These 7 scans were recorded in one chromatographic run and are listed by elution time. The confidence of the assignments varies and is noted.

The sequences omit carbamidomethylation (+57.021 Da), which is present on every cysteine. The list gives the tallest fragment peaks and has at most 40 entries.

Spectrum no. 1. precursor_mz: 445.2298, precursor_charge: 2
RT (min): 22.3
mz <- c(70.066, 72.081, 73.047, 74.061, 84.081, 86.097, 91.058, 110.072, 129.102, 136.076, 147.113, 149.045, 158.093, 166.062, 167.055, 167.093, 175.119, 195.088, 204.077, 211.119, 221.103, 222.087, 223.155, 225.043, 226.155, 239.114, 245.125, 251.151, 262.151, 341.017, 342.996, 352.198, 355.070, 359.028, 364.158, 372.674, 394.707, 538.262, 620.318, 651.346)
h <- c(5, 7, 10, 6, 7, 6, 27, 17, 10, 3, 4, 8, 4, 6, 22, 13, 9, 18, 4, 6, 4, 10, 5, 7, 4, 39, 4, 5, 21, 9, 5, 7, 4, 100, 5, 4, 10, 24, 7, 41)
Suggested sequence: THIFSER 70% or another sequence or form 30%
Measured neutral mass: 888.445 Da
Marked peaks: 74.061 a1+, 86.097 Imm-L/I, 110.072 Imm-H, 158.093 y1-NH3+, 175.119 y1+, 211.119 a2+, 221.103 b2-H2O+, 239.114 b2+, 352.198 b3+, 394.707 y6++, 538.262 y4+, 651.346 y5+

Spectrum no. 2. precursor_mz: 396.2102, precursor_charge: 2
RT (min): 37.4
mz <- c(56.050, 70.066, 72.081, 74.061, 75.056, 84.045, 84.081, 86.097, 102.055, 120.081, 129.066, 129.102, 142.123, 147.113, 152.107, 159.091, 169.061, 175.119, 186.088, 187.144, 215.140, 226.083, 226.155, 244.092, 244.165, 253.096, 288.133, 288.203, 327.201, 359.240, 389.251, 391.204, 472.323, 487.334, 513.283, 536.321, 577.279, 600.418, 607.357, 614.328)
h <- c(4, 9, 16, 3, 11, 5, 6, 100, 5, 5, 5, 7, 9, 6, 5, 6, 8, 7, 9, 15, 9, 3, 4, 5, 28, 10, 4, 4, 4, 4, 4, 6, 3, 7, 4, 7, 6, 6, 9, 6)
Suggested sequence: no peptide assigned
Measured neutral mass: 790.406 Da

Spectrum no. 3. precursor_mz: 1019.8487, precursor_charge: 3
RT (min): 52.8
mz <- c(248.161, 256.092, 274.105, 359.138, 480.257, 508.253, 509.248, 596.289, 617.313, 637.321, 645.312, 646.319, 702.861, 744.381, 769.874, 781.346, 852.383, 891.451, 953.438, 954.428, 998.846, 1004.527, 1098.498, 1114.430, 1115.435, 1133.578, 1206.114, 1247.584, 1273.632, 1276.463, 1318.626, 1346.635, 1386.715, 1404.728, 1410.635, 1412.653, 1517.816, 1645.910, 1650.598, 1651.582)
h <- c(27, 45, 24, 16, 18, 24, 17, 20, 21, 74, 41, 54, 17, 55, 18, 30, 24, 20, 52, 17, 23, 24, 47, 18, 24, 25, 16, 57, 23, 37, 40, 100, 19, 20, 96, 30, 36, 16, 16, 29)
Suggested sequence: unidentified
Measured neutral mass: 3056.524 Da

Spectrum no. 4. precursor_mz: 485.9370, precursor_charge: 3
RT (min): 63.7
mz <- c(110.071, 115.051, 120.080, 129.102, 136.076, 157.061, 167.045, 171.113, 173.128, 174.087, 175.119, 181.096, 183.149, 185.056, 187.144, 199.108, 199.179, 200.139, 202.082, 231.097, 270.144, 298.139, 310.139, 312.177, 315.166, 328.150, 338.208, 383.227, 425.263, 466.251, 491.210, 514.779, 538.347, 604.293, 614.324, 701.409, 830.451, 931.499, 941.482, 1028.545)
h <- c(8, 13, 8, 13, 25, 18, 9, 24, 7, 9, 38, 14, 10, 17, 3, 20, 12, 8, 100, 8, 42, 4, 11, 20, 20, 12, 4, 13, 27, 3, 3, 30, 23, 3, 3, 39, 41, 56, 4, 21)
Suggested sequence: unknown
Measured neutral mass: 1454.789 Da

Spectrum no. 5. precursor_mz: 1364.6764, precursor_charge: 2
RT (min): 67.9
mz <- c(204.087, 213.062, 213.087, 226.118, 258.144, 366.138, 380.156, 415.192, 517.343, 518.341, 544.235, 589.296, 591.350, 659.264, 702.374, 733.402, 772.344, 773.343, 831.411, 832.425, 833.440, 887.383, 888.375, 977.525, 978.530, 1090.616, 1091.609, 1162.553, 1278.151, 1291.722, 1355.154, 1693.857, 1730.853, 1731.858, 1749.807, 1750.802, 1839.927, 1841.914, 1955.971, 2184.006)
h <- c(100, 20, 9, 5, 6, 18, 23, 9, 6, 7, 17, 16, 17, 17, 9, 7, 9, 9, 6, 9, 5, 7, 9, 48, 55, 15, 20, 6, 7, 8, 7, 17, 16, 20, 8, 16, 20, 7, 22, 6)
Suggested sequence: no peptide assigned
Measured neutral mass: 2727.338 Da
Seems to contain ions of: GDNKEDIDFSAQDTVLPFSEKLEK, charge 2, m/z 1363.17; its peaks: 415.192 b4+, 544.235 b5+, 659.264 b6+, 772.344 b7+, 977.525 y8+, 1090.616 y9+

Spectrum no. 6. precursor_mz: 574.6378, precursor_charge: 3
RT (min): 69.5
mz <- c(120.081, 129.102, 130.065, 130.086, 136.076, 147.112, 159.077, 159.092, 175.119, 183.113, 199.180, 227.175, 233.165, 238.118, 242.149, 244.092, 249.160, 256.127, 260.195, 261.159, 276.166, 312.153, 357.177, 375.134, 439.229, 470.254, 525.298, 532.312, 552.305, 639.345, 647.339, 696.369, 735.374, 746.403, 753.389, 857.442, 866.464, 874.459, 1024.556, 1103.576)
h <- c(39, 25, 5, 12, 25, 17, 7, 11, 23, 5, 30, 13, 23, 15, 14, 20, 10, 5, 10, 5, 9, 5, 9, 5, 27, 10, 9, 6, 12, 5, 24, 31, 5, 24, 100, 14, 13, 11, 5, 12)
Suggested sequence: unknown
Measured neutral mass: 1720.892 Da

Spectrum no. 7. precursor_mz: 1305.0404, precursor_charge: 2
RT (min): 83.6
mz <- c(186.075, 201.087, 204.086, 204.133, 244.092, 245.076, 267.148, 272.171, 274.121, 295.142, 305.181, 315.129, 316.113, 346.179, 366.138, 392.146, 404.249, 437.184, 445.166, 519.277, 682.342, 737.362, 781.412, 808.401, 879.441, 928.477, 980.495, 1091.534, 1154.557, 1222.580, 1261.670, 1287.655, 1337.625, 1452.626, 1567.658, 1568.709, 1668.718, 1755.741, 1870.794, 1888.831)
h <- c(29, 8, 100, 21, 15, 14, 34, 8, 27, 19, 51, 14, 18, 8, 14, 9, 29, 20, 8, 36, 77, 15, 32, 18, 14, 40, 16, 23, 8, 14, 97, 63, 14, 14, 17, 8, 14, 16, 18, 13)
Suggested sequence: none found
Measured neutral mass: 2608.066 Da

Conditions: Sampled organism(s): Dreissena polymorpha. Proteolysis was carried out with trypsin. The measurements were made on Q Exactive HF.